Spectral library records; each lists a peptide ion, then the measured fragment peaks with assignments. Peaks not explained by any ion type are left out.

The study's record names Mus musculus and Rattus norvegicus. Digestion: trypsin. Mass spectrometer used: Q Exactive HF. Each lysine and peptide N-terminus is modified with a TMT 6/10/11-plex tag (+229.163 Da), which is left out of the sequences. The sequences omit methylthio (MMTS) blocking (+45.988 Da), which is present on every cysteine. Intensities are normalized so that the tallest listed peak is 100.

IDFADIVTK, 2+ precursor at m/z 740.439
```
120.080|18 (immonium F)
173.127|2 (int(VT-CO))
183.112|2 (int(VT-H2O))
201.122|11 (int(VT))
229.117|2 (int(DI))
230.169|100 (whole tag)
235.106|16 (int(DF-CO))
263.101|3 (int(DF))
315.258|14 (a1+)
334.138|9 (int(DFA))
343.253|17 (b1+)
376.274|31 (y1+)
449.165|3 (int(DFAD))
458.279|43 (b2+)
477.320|24 (y2+)
576.392|13 (y3+)
605.346|9 (b3+)
676.381|4 (b4+)
689.472|19 (y4+)
791.409|34 (b5+)
804.500|3 (y5+)
875.536|8 (y6+)
904.495|7 (b6+)
1003.567|12 (b7+)
1022.611|9 (y7+)
1104.617|3 (b8+)
1137.637|13 (y8+)
```
Confidence: 0.99